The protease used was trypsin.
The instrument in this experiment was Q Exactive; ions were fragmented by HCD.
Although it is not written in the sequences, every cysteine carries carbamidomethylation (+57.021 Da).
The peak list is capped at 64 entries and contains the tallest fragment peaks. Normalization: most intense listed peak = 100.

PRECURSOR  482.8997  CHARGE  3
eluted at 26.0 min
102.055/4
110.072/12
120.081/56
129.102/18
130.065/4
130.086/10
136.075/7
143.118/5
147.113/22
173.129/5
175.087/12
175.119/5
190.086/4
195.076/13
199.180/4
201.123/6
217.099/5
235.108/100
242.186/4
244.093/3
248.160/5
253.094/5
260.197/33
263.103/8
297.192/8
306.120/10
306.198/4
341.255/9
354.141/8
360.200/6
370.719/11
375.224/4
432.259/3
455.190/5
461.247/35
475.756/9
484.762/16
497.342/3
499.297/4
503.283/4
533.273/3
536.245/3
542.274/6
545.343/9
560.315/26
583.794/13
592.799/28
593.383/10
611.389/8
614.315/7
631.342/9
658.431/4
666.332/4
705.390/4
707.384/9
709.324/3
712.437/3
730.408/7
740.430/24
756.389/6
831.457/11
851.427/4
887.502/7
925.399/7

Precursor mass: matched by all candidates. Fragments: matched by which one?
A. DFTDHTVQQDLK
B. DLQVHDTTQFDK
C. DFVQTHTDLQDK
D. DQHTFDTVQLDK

Which one? A, DFTDHTVQQDLK. Totals of matched b and y ions: 12 for A, 2 for B, 5 for C and 5 for D.

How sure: almost certain
Ion assignments: 110.072 (imm. H), 120.081 (imm. F), 129.102 (y1-H2O), 130.086 (y1-NH3), 147.113 (y1), 173.129 (internal TV-CO), 201.123 (internal TV), 235.108 (a2), 242.186 (y2-H2O), 244.093 (internal QD), 253.094 (internal DH), 260.197 (y2), 263.103 (b2), 354.141 (internal TDH), 375.224 (y3), 455.190 (internal TDHT), 475.756 (y8-H2O^2+), 484.762 (y8^2+), 503.283 (y4), 533.273 (y9-H2O^2+), 542.274 (y9^2+), 583.794 (y10-H2O^2+), 592.799 (y10^2+), 614.315 (y5-NH3), 631.342 (y5), 666.332 (y11^2+), 730.408 (y6), 831.457 (y7)